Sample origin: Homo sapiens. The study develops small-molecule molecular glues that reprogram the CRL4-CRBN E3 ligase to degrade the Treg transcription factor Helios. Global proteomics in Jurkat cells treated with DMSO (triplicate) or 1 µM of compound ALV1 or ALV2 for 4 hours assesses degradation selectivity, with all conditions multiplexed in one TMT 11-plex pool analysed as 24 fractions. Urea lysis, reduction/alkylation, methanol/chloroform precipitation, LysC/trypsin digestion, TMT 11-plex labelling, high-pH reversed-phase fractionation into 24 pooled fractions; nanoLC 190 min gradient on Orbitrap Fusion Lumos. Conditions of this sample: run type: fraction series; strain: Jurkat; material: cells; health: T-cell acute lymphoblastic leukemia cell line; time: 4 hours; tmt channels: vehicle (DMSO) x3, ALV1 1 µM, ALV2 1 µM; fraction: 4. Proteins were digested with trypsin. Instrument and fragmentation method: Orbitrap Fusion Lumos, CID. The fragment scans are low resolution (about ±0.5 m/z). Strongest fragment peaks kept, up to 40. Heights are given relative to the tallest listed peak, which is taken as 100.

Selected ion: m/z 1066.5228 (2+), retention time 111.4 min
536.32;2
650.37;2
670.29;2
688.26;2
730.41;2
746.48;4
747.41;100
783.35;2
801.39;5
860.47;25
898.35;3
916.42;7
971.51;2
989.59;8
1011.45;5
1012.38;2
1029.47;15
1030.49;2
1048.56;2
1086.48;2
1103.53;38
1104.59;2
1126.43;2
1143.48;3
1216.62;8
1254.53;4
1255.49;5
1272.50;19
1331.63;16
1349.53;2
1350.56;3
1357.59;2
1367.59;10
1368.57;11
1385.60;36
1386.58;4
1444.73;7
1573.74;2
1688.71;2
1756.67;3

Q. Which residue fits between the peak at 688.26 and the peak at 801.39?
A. For a gap of 113.13, the match is leucine or isoleucine (L/I), with residue mass 113.08.

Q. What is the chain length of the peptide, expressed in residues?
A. Number of residues: 16.

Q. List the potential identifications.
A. {"SDLQDELDINELPNC[Carbamidomethyl]K[TMT6plex]": 0.99}

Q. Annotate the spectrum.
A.
536.32 → y2
650.37 → y3
670.29 → b6-H2O
688.26 → b6
747.41 → y4
783.35 → b7-H2O
801.39 → b7
860.47 → y5
898.35 → b8-H2O
916.42 → b8
971.51 → y6-H2O
989.59 → y6
1011.45 → b9-H2O
1029.47 → b9
1030.49 → b9 13C
1086.48 → y7-NH3
1103.53 → y7
1104.59 → y7 13C
1126.43 → b10-NH3
1143.48 → b10
1216.62 → y8
1254.53 → b11-H2O
1255.49 → b11-NH3
1272.50 → b11
1331.63 → y9
1367.59 → b12-H2O
1368.57 → b12-NH3
1385.60 → b12
1386.58 → b12 13C
1444.73 → y10
1573.74 → y11
1756.67 → b15

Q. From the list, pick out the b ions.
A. b6, b7, b8, b9, b10, b11, b12 and b15.

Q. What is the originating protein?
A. Serine/threonine-protein phosphatase 4 regulatory subunit 1 (PPP4R1, Q8TF05), residues 552 to 567.

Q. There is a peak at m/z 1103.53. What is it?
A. The ion observed at m/z 1103.53 is y7. It represents the last 7 residues (NELPNCK), charge 1+.

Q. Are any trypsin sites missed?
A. There are none.